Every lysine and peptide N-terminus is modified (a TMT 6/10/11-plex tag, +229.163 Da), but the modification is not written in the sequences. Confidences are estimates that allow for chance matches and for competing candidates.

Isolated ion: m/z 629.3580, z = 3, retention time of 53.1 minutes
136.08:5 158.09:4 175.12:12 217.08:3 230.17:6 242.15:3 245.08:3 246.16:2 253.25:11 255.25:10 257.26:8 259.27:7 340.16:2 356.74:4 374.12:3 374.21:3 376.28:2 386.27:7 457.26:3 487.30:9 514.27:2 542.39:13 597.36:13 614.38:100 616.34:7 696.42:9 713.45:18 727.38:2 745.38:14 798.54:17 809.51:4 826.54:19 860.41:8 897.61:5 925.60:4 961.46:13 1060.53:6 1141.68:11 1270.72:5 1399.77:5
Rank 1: RIDVLVTDEELQAR
ID confidence: very strong
Calculated monoisotopic mass: 1885.0472 Da; Bond coverage: 12 of 13; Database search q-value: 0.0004; Residues the ladder does not order: I2-D3
Peak annotations:
175.12: y1+
246.16: y2+
374.21: y3+
487.30: y4+
616.34: y5+
745.38: y6+
860.41: y7+
961.46: y8+
1060.53: y9+
386.27: b1+
614.38: b3+
713.45: b4+
826.54: b5+
925.60: b6+
1141.68: b8+
1270.72: b9+
1399.77: b10+
158.09: y1-NH3+
727.38: y6-H2O+
597.36: b3-NH3+
696.42: b4-NH3+
809.51: b5-NH3+
798.54: a5+
897.61: a6+
217.08: internal TD
242.15: internal LQ
245.08: internal DE
374.12: internal DEE
230.17: whole tag

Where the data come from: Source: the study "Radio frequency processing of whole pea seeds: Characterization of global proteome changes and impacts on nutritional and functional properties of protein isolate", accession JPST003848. Organism: Lathyrus oleraceus subsp. oleraceus. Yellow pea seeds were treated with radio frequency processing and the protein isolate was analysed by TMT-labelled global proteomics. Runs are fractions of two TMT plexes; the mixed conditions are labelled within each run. The sample: material: seed protein isolate. The protease used was trypsin. Instrument = Q Exactive.